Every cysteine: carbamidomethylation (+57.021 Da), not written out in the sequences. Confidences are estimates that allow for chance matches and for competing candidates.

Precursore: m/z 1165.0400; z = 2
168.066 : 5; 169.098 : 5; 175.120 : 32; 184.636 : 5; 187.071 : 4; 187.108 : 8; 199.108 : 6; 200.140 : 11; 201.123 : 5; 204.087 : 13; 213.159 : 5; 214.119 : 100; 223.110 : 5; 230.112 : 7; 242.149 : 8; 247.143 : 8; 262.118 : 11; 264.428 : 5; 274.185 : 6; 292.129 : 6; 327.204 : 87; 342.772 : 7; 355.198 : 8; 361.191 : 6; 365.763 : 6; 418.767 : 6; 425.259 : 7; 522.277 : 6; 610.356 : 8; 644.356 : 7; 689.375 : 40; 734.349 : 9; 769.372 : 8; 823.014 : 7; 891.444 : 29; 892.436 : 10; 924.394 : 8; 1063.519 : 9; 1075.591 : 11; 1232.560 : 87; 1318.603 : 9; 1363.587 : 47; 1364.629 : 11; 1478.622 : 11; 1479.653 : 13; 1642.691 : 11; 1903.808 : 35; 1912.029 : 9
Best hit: VNIVFNYDMPEDSDTYLHR isolated at M+1 [fairly high]
Modifications: none; Explained intensity: 66%; Protein match: ATP-dependent RNA helicase DDX39A (DDX39A, O00148); Protein positions: 355-373; Order not fixed by the main ion series: V1-N2, V4-Y7, P10-D12, S13-D14, T15-Y16, L17-H18
Marked peaks: 175.120 = y1 | 213.159 = int. IV | 214.119 = b2 | 247.143 = int. VF | 262.118 = int. FN | 327.204 = b3 | 361.191 = int. VFN | 425.259 = y3 | 689.375 = y5 | 891.444 = y7 | 1232.560 = y10 | 1363.587 = y11 | 1478.622 = y12 | 1903.808 = b16

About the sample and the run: The sample was prepared from Homo sapiens. Digestion: trypsin. Peptide fragmentation: HCD.